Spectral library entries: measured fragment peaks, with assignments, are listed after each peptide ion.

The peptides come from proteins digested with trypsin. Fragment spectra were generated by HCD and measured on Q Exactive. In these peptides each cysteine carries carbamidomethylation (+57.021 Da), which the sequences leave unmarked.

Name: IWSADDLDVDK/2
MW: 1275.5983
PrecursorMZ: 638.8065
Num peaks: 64
129.103 9 y1-H2O
130.065 29
130.086 7 y1-NH3
131.082 4 int(SA-CO)
132.081 21
141.102 100
142.123 3
143.118 2
147.113 12 y1
158.084 3
159.077 5 int(SA)
159.092 44 imm(W)
170.060 6
183.113 3
187.087 21
187.108 3 int(DV-CO)
187.144 43
201.123 4 int(DL-CO)
215.104 2 int(DV)
215.139 6
218.150 3
227.155 8
229.118 7 int(DL)
231.062 3 int(DD)
257.092 3
262.140 20 y2
270.146 2
272.178 39 a2
274.104 3 int(SAD)
288.135 3
300.171 19 b2
302.099 4 int(ADD)
331.235 3
344.145 9 int(DDL)
361.209 19 y3
371.120 4
379.145 3
387.192 3
389.131 12 int(SADD)
418.267 10
443.216 3 int(DLDV)
459.171 9 int(DDLD)
474.222 5
476.236 20 y4
484.204 5
502.213 5
530.202 4
533.294 8
589.321 14 y5
599.231 6
617.242 13
646.376 5
704.343 10 y6
716.307 3
774.442 3
775.421 4
819.373 9 y7
874.492 4
890.411 13 y8
959.428 3 y9-H2O
977.443 58 y9
1028.586 2
1062.550 10
1163.528 8 y10
Estimated probability: 99%

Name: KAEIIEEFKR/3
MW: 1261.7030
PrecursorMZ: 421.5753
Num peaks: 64
120.081 66 imm(F)
129.103 100
130.087 25
136.076 70
143.118 13
147.113 34
155.118 8
157.134 38
158.092 11 y1-NH3
172.072 12
173.092 13
173.129 19
175.119 73 y1
183.114 10 b2-NH3
185.129 11
185.165 32
197.129 17
197.165 7
199.181 10
200.140 8 b2
201.088 20
201.123 15
213.160 9
215.139 26
218.150 14
225.644 7 y3++
240.135 56
243.132 8
251.644 12
260.197 11
268.130 17
285.158 8
288.204 10
303.214 16 y2
310.176 11
312.155 12 b3-NH3
314.171 10 int(AEI)
332.162 8
372.187 7
376.220 10
384.226 8
397.246 9
405.229 12
414.273 7 a4
425.242 10 b4-NH3
432.257 7
442.267 17 b4
447.257 12
450.283 22 y3
502.281 52
516.293 11
544.323 10
560.273 13
573.319 15
579.327 28 y4
602.364 20
629.374 32
643.415 19
659.339 17
690.358 9 y5-H2O
708.369 38 y5
728.439 7
730.447 25
821.454 20 y6
Estimated probability: 99%